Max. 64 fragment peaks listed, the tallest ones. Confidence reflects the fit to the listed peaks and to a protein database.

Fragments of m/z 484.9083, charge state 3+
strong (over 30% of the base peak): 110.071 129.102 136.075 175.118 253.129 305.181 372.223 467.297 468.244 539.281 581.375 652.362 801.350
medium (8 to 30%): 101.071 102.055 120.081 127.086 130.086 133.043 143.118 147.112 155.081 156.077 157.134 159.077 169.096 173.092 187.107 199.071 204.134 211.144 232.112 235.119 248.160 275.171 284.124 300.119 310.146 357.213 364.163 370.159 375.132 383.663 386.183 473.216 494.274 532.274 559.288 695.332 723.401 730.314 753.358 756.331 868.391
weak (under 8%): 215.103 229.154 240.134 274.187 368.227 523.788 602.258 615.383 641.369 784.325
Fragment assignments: imm Q = 101.071 | imm E = 102.055 | imm H = 110.071 | imm F = 120.081 | y1-18 = 129.102 | y1-17 = 130.086 | imm Y = 136.075 | y1 = 147.112 | y2 = 248.160 | y3 = 305.181 | b3 = 386.183 | y4 = 468.244 | b4 = 473.216 | y5 = 539.281 | b5 = 602.258 | y6 = 652.362 | y7 = 723.401 | b6 = 730.314 | b7-17 = 784.325 | b7 = 801.350
Top candidate: TFHSEQAIAYGTK
Confidence: 0.99
PTMs: none
Error: -1.0 ppm
Backbone bonds with an ion: 10 of 12
From protein: Succinate--CoA ligase [ADP-forming] subunit alpha (sucD, Q51567)
Position in protein: 22-34
Measured neutral mass: 1451.703 Da

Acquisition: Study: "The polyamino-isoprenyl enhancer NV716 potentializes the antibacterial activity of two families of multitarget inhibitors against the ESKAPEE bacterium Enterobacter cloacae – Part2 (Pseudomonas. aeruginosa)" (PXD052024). The sample derives from Pseudomonas aeruginosa BWHPSA046. Lysate (1 mg/mL) incubated with CyC32yne 200 µM or DMSO overnight; click reaction with desthiobiotin-PEG3-azide; acetone precipitation; streptavidin enrichment; in-gel trypsin digestion; nanoLC-MS/MS on Q Exactive Plus (HCD). Experimental condition: strain: PAO1; material: total cell lysate; extract: streptavidin enrichment of desthiobiotin-clicked proteins. Cleaved with trypsin. Measurements were performed with Q Exactive Plus as the instrument. Charge deconvolution was applied to those fragments whose charge was readable.